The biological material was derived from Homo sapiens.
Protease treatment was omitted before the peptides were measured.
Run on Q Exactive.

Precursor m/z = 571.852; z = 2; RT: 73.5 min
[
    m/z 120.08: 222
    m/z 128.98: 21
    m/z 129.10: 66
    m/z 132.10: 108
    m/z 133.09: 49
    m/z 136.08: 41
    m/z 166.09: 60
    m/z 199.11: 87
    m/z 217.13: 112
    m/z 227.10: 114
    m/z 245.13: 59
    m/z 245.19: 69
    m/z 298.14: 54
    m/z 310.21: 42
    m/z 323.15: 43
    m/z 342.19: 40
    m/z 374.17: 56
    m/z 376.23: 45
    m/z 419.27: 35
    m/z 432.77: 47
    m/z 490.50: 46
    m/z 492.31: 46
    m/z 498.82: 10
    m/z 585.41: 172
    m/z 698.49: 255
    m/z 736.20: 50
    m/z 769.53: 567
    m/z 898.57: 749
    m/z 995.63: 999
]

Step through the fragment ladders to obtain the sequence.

Precursor (2+) at m/z 571.852: neutral mass 1141.689 Da.

We read the y series from the C-terminus, starting from water plus a proton (19.018):
y1 132.10: +113.08 = L/I
y2 245.19: +113.09 = L/I
y 585.41: +340.22 = an unresolved gap
y 698.49: +113.08 = L/I
y 769.53: +71.04 = A
y 898.57: +129.04 = E
y 995.63: +97.06 = P
Delta (MH+ - last y): 147.07 = F

b-ion ladder, read starting at the N-terminus, from a single proton (1.007):
b2 245.13: +244.12 = a mass that would fit F + P, or L/I + M
b3 374.17: +129.04 = E

Reading, N- to C-terminus: FPEAL<gap 340.22>LL (unresolved stretches are given as masses). Leu and Ile weigh the same, so both are written L.

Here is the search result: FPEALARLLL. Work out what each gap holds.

- ARL: calculated 340.222, observed 340.22
The peptide's calculated mass is 1141.686 Da.

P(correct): 99%
Ions assigned: 132.10 [y1], 199.11 [int PE-CO], 217.13 [a2], 227.10 [int PE], 245.13 [b2], 245.19 [y2], 298.14 [int PEA], 374.17 [b3], 585.41 [y5], 698.49 [y6], 769.53 [y7], 898.57 [y8], 995.63 [y9]